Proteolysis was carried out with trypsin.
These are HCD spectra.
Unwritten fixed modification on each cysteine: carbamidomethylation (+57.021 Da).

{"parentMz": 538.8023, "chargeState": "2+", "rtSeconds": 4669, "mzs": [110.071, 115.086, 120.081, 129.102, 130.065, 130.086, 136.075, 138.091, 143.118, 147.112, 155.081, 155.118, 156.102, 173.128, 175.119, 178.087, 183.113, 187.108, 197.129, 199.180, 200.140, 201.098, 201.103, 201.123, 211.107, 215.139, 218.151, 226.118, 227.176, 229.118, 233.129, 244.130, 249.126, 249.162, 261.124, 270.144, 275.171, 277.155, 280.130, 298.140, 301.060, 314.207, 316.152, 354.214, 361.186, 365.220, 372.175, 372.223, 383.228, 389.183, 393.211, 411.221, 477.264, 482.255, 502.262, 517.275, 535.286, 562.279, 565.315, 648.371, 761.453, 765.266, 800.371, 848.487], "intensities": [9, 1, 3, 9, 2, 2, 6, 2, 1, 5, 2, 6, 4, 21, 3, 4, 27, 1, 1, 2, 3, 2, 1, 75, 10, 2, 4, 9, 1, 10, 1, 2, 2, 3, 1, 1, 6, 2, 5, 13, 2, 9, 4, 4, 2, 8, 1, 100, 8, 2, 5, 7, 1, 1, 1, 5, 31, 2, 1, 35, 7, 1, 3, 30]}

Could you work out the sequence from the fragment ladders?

At charge 2+, a precursor m/z of 538.8023 gives a neutral mass of 1075.590 Da.

y fragments, read from the C-terminus, starting with one water and one proton (19.018):
y1 147.112: +128.094 = K
y2 218.151: +71.039 = A
y3 275.171: +57.020 = G
y4 372.223: +97.052 = P
y5 535.286: +163.063 = Y
y6 648.371: +113.085 = L/I
y7 761.453: +113.082 = L/I
y8 848.487: +87.034 = S
The gap from the last y ion to the whole peptide (MH+) is 228.11, which corresponds to a gap, perhaps D + L/I, or E + V, or M + P

Starting from a proton (1.007), the b series reads from the N-terminus:
b2 229.118: +228.111 = a gap, perhaps D + L/I, or E + V, or M + P
b3 316.152: +87.034 = S

Reading, N- to C-terminus: [228.111]SLLYPGAK (unresolved stretches are given as masses). L is written for L/I.

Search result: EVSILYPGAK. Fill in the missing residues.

228.111 = EV (calculated 228.111)
Total: 1075.591 Da calculated, 1075.590 Da from the precursor.

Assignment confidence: 99%
Peak identities:
mz,ion
129.102,y_1-H2O
130.086,y_1-NH3
136.075,imm Y
147.112,y_1
155.081,int(PG)
187.108,int(VS)
199.180,int(IL-CO)
200.140,y_2-H2O
201.123,a_2
211.107,b_2-H2O
218.151,y_2
226.118,int(PGA)
227.176,int(IL)
229.118,b_2
233.129,int(YP-CO)
261.124,int(YP)
275.171,y_3
277.155,int(LY)
298.140,b_3-H2O
314.207,int(SIL)
316.152,b_3
354.214,y_4-H2O
372.223,y_4
389.183,int(YPGA)
411.221,b_4-H2O
535.286,y_5
648.371,y_6
761.453,y_7
848.487,y_8